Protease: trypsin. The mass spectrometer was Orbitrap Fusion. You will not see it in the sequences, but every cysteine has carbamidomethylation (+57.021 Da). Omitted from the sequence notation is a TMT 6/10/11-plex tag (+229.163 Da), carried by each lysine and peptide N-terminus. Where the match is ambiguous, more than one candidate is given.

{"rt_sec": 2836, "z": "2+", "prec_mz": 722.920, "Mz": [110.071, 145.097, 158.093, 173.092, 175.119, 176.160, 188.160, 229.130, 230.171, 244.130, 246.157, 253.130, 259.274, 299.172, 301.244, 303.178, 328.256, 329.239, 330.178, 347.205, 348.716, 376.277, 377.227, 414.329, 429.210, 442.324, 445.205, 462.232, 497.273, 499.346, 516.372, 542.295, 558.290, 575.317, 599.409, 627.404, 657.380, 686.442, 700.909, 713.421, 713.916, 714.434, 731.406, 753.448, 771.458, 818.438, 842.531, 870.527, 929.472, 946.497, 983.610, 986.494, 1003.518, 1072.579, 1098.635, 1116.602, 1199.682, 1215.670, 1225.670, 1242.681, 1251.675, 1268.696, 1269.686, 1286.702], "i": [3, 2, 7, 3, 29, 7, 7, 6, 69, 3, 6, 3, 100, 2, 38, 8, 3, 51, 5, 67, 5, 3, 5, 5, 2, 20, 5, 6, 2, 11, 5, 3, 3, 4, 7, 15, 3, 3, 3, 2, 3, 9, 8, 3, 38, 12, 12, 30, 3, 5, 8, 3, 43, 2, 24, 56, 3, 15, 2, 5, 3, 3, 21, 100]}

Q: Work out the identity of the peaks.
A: 175.119 = y1+; 246.157 = y2+; 347.205 = y3+; 462.232 = y4+; 575.317 = y5+; 731.406 = y7+; 818.438 = y8+; 946.497 = y9+; 1003.518 = y10+; 1116.602 = y11+; 329.239 = b1+; 442.324 = b2+; 499.346 = b3+; 627.404 = b4+; 714.434 = b5+; 771.458 = b6+; 870.527 = b7+; 983.610 = b8+; 1098.635 = b9+; 1199.682 = b10+; 158.093 = y1-NH3+; 229.130 = y2-NH3+; 330.178 = y3-NH3+; 445.205 = y4-NH3+; 558.290 = y5-NH3+; 929.472 = y9-NH3+; 986.494 = y10-NH3+; 753.448 = b6-H2O+; 301.244 = a1+; 414.329 = a2+; 599.409 = a4+; 686.442 = a5+; 842.531 = a7+; 713.916 = parent-H2O++; 145.097 = int. TA-CO; 173.092 = int. TA; 244.130 = int. SGV; 299.172 = int. IGQ; 230.171 = whole tag

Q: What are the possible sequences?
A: VIGQSGVLDTAR
Match confidence: confident, 99%

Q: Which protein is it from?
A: Malate dehydrogenase (mdh, P49814), residues 145 to 156.